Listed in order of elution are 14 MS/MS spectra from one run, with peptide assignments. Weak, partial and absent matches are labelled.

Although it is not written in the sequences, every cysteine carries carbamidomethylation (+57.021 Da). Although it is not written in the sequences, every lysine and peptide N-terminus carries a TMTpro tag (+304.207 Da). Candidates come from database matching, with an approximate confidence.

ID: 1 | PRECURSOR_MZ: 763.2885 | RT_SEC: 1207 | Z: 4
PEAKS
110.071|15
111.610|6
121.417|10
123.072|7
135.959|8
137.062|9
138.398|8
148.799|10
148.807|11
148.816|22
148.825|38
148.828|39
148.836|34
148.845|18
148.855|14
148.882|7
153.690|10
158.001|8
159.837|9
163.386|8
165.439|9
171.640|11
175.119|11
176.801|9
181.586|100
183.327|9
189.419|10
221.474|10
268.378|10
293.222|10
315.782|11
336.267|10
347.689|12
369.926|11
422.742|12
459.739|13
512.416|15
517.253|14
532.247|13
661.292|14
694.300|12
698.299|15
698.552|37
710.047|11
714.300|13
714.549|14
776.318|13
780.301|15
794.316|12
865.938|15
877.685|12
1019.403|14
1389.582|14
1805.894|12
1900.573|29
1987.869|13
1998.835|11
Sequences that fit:
#1 RNNNDDQHS(+79.97)M(+15.99)DS(+79.97)HNEDENNER: 0.90
Bonds covered: 7 of 20
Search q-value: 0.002
Precursor neutral mass: 3049.125 Da
Residues whose order the peaks leave open: R1-D5, Q7-H13, N14-E15, N18-E20
Assignments: Imm-H (110.071), y8 (1019.403), b6++ (517.253), y5 (661.292), b5++ (459.739), y6 (776.318), y4 (532.247), y1 (175.119)

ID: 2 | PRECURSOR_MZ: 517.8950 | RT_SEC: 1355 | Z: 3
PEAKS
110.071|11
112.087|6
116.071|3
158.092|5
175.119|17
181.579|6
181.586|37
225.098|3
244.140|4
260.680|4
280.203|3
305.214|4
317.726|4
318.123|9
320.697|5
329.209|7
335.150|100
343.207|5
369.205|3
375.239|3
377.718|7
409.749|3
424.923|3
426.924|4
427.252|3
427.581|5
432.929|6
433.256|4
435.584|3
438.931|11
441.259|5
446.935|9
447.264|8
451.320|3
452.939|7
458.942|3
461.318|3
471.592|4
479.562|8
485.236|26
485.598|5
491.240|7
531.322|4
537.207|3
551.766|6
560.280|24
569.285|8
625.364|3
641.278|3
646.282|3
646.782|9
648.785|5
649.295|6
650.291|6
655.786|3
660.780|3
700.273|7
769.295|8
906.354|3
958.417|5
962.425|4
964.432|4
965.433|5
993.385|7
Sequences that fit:
#1 RSHS(+79.97)YSDCR: 0.98
Bonds covered: 6 of 8
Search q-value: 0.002
Precursor neutral mass: 1550.663 Da
Residues whose order the peaks leave open: S2-H3, S6-D7
Assignments: y2 (335.150), p-H3PO4+++ (485.236), b7-H3PO4++ (560.280), y1 (175.119), Imm-H (110.071), y2-NH3 (318.123), y6-H3PO4 (769.295), y8-H3PO4 (993.385), b4-H3PO4++ (377.718), y5 (700.273), Imm-R-NH3 (112.087), y1-NH3 (158.092), b3++ (343.207), b2-NH3 (531.322), tag ion (305.214), SH internal (225.098), b1 (461.318), y4 (537.207), y7-H3PO4 (906.354)

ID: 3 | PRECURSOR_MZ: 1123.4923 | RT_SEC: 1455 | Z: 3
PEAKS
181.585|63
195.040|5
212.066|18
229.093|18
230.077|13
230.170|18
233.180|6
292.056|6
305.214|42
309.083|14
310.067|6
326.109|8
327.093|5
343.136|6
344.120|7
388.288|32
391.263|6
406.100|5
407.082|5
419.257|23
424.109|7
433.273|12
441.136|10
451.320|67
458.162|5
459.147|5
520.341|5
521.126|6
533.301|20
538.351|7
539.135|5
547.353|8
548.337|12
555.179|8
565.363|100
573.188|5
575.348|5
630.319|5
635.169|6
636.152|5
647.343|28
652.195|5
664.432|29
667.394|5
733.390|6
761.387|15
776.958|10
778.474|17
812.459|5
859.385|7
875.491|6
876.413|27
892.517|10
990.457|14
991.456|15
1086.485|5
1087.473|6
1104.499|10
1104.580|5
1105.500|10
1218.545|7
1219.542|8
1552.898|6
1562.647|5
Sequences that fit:
#1 NNNNDNNNNDNDNNDNDNNNNVNK: 0.99
Bonds covered: 13 of 23
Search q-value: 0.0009
Precursor neutral mass: 3367.455 Da
Residues whose order the peaks leave open: N9-N19
Assignments: y2 (565.363), y1 (451.320), tag ion (305.214), y3 (664.432), b3 (647.343), b5 (876.413), b1 (419.257), b2 (533.301), NN internal (229.093), y4 (778.474), b4 (761.387), b6 isotope (991.456), b6 (990.457), ND internal (230.077), y2-NH3 (548.337), b7 isotope (1105.500), y5 (892.517), b7 (1104.499), y2-H2O (547.353), b8 isotope (1219.542), NND internal (344.120), b8 (1218.545), b5-NH3 (859.385), b7-NH3 (1087.473), a4 (733.390), a1 (391.263), y5-NH3 (875.491), NNN internal (343.136), NDND internal (459.147), b7-H2O (1086.485), NNND internal (458.162), b3-NH3 (630.319)

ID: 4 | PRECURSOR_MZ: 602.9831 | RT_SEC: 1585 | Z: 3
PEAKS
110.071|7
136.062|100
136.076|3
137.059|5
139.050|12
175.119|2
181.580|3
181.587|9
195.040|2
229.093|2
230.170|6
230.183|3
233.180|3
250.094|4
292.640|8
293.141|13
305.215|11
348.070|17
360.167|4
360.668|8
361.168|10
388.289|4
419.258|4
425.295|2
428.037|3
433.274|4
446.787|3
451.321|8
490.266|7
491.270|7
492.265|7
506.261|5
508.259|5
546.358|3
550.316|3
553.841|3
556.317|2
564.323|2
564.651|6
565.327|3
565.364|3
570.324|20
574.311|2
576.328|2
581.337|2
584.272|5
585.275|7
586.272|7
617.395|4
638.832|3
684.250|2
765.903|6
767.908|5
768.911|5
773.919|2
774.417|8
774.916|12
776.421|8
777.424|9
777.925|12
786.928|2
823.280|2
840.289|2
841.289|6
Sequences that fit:
#1 ENS(+79.97)AERREK: 0.55
#2 anything else: 0.45
Precursor neutral mass: 1805.927 Da
Assignments: p-H3PO4+++ (570.324), tag ion (305.215), y1 (451.321), y4++ (446.787), y7-H3PO4++ (581.337)

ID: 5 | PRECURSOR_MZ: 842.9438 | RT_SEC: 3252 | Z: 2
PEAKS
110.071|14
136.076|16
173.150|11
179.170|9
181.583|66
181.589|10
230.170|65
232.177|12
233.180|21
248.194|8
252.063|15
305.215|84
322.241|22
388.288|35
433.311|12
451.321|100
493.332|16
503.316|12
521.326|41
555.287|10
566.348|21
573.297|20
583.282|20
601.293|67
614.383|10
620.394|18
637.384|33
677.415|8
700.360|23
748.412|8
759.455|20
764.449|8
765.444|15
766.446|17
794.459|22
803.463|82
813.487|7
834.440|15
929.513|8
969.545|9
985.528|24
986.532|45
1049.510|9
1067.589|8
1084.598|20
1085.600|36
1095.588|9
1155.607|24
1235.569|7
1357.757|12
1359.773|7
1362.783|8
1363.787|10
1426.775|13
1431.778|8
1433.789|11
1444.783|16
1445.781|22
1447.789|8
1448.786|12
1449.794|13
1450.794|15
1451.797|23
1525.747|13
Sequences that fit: none found
Precursor neutral mass: 1683.873 Da

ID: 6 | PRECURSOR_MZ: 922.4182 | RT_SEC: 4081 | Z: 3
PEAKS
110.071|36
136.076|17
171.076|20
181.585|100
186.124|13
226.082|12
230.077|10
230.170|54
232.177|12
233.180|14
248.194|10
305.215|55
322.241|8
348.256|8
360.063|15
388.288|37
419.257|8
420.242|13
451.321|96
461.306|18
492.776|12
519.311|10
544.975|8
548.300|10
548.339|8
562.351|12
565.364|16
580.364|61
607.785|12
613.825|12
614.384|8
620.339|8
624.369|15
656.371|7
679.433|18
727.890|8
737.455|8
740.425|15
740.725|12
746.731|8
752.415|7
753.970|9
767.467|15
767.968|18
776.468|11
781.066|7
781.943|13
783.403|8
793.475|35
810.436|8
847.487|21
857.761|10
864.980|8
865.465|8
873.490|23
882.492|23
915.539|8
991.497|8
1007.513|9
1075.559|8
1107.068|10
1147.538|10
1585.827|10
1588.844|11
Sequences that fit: none found
Precursor neutral mass: 2764.233 Da

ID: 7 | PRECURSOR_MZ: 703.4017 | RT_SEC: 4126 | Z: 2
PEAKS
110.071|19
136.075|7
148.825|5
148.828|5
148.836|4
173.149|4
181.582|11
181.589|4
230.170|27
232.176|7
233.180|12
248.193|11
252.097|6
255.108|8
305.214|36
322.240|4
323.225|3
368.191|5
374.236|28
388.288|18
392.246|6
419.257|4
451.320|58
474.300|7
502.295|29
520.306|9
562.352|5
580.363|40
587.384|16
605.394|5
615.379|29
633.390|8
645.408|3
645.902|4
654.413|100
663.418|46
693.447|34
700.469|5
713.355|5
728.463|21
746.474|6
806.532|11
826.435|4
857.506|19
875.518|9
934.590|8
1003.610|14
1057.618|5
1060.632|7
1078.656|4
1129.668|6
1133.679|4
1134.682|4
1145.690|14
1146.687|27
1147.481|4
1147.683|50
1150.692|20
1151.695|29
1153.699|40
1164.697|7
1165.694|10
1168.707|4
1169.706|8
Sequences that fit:
#1 IGAS(+79.97)IEK: 0.40
#2 anything else: 0.60
Precursor neutral mass: 1404.789 Da
Assignments: p-H3PO4++ (654.413), y1 (451.320), y2 (580.363), tag ion (305.214), y3 (693.447), b4-H3PO4 (615.379), b5-H3PO4 (728.463), b6-H3PO4 (857.506), y2-H2O (562.352), b4 (713.355), b5 (826.435)

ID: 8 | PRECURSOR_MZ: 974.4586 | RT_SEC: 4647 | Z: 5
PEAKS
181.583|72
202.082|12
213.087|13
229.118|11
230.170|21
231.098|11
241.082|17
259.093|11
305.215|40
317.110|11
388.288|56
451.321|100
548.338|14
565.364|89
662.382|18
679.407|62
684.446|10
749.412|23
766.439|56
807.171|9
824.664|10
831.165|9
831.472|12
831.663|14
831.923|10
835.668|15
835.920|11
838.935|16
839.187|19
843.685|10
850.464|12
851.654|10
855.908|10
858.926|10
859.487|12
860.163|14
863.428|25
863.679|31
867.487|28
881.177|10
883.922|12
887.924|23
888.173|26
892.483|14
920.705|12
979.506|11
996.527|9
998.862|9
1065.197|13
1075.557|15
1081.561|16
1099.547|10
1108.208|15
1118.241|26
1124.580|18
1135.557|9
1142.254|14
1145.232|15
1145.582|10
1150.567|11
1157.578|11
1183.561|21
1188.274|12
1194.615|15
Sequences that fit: unidentified
Precursor neutral mass: 4867.257 Da

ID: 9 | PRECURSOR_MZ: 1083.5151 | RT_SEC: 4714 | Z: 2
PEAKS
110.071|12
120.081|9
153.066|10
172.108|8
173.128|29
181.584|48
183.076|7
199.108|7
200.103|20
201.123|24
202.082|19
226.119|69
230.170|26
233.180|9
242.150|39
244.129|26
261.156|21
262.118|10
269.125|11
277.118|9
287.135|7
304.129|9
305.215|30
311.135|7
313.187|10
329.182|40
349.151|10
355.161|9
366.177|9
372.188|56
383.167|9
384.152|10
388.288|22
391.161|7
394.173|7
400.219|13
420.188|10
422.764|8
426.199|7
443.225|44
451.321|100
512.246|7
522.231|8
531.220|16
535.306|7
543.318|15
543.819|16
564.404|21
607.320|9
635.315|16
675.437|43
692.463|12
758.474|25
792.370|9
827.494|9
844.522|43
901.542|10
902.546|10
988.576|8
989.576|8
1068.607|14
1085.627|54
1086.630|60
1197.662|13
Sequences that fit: no confident match
Precursor neutral mass: 2165.016 Da

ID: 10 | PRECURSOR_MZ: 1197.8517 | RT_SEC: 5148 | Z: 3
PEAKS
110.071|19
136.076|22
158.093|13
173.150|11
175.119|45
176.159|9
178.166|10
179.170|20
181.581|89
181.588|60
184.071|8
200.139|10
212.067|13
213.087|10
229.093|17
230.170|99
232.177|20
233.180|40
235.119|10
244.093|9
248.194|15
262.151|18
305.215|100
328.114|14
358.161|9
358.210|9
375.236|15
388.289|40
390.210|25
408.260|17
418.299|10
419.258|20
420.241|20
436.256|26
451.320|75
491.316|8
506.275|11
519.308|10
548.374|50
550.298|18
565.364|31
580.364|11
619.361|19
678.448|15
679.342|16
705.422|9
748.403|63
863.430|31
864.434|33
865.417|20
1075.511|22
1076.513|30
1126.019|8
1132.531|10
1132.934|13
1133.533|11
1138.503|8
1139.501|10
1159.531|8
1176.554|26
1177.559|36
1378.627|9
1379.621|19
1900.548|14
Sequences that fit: unknown
Precursor neutral mass: 3590.533 Da

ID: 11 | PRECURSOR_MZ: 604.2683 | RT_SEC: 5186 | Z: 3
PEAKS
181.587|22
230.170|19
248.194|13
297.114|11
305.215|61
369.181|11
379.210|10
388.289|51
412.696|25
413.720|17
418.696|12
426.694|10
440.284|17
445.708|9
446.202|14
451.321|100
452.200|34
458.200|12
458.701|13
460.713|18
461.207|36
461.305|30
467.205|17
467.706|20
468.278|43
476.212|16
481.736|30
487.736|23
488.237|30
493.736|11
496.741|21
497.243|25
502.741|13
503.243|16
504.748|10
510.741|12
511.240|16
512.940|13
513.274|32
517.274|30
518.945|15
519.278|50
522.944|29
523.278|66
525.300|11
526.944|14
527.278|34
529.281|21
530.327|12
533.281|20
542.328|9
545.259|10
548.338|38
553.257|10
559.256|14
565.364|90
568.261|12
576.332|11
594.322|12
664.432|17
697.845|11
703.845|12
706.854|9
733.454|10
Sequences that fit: unidentified
Precursor neutral mass: 1809.783 Da

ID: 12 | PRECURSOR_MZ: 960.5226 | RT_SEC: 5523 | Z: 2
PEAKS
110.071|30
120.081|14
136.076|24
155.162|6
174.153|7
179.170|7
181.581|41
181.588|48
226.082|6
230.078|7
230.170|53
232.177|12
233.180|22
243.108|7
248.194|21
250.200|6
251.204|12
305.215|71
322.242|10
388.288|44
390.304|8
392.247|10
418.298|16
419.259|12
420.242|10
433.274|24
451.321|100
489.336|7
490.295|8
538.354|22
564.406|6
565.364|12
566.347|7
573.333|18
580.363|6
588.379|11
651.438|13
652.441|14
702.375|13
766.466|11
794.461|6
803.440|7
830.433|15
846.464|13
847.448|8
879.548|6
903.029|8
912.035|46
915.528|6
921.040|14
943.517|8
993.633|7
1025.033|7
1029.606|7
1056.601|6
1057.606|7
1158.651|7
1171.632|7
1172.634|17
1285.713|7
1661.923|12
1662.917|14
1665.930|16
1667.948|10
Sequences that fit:
#1 QGT(+79.97)EQLIDISK: 0.99
Bonds covered: 7 of 10
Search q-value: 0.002
Precursor neutral mass: 1919.031 Da
Residues whose order the peaks leave open: T3-L6
Assignments: y1 (451.321), tag ion (305.215), b1 (433.274), y2 (538.354), b3-H3PO4 (573.333), b5-H3PO4 (830.433), y3 (651.438), b4-H3PO4 (702.375), y4 (766.466), b2 (490.295), b6-H3PO4 (943.517), b7-H3PO4 isotope (1057.606), b8-H3PO4 (1171.632), y5 (879.548), b7-H3PO4 (1056.601)

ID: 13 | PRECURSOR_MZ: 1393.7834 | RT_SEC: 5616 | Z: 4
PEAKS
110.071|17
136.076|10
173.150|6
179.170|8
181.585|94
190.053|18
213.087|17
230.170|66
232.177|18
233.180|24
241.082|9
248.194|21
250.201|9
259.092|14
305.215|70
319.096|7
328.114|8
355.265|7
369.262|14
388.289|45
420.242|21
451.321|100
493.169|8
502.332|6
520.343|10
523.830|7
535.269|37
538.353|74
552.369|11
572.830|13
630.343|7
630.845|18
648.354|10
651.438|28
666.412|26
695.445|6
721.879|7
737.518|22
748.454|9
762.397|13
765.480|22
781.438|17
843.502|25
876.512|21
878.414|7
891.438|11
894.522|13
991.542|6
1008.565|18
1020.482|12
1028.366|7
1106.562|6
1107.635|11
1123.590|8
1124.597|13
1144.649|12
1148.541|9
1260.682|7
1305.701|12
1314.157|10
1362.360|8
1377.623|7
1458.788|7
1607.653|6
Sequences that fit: no peptide assigned
Precursor neutral mass: 5571.104 Da

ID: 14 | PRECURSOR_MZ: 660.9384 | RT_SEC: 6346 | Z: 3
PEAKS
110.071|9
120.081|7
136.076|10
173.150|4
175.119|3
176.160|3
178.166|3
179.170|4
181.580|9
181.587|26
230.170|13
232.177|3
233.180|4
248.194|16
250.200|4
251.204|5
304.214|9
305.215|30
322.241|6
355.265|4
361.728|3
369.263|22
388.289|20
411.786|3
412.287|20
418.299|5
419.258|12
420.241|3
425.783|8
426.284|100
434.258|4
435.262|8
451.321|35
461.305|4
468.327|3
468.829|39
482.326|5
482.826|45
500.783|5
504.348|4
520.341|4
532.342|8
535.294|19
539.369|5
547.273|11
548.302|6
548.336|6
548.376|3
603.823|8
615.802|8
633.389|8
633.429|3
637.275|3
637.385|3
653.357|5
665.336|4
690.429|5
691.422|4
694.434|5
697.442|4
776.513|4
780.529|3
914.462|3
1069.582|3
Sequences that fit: none found
Precursor neutral mass: 1979.793 Da

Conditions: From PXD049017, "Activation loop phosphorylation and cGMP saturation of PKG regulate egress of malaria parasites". This one is from Plasmodium falciparum 3D7. The study examines how stimulation loop phosphorylation (T695) and cGMP binding regulate the Plasmodium falciparum cGMP-dependent protein kinase PKG during egress. Schizonts from a PKG-GFP control line and rapamycin-treated T695A and T695E mutant lines were synchronised with compound 2, released for 15 minutes, and profiled by TMTpro 18-plex phosphoproteomics. All conditions are mixed in each run. Saponin-lysed schizonts, urea extraction, LysC/trypsin digestion, TMTpro 18-plex labelling, SMOAC (TiO2 and Fe-NTA) phosphopeptide enrichment, high-pH reversed-phase fractionation; nanoLC on 50 cm EASY-Spray column, Orbitrap DDA with HCD MS2 and SPS MS3. Recorded for this sample: strain: 3D7; material: schizonts; treatment: compound 2 for 2 h then washout for 15 min; extract: phosphopeptides (SMOAC TiO2 and Fe-NTA), high pH reversed-phase fraction; tmt mix: PKG-GFP control, pkg T695A and pkg T695E lines (rapamycin treated), 3 biological x 2 technical replicates; fraction: 4. The digesting enzyme was trypsin. The mass spectrometer used was Orbitrap Eclipse, with HCD as the fragmentation method.